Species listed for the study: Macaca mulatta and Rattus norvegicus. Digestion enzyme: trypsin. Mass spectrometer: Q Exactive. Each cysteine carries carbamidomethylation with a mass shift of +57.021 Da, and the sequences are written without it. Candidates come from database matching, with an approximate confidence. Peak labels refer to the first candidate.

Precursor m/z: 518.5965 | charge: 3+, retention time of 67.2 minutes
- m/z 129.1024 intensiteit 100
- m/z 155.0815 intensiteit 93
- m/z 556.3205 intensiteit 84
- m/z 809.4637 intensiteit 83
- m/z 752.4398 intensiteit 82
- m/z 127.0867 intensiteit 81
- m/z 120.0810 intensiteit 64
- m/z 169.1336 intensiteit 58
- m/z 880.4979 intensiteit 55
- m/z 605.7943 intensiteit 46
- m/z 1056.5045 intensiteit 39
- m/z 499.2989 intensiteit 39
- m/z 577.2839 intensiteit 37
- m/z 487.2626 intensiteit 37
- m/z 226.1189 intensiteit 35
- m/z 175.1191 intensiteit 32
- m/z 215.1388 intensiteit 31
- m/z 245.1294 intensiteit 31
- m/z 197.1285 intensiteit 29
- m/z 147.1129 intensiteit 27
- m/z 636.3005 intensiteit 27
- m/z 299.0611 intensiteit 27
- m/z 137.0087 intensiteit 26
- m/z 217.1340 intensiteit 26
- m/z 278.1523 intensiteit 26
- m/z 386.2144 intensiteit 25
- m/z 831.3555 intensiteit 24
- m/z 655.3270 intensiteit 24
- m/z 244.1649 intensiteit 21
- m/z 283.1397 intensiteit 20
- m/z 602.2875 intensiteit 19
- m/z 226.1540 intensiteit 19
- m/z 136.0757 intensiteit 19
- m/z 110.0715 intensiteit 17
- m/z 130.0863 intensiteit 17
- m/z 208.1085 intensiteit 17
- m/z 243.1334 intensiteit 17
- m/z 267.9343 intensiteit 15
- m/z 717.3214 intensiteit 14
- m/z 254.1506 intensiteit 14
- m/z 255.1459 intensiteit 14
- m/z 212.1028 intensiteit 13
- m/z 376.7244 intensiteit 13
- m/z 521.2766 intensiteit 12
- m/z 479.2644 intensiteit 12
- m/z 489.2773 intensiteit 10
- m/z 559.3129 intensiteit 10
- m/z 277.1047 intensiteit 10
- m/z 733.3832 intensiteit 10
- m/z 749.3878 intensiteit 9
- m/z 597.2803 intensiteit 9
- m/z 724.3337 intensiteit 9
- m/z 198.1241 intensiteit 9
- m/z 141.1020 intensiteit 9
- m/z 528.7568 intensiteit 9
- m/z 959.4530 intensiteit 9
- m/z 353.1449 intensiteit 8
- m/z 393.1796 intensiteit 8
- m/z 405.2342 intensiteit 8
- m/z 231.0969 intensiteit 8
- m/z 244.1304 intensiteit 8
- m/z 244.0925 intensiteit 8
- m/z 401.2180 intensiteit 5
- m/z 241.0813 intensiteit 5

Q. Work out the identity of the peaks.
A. imm(F) 120.0810; y11++ 605.7943; y9 1056.5045; y10++ 577.2839; y4 487.2626; y1 175.1191; b2 245.1294; a2 217.1340; y3 386.2144; y7 831.3555; y12++ 655.3270; y5 602.2875; y6 717.3214; internal PVG 254.1506; y11-NH3++ 597.2803; y9++ 528.7568; y8 959.4530; b4 401.2180

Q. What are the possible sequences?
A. FPVGPPKNDDTPNR
Certainty: 99%

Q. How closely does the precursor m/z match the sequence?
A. Since the calculated m/z is 518.5951, the error works out to +2.7 ppm.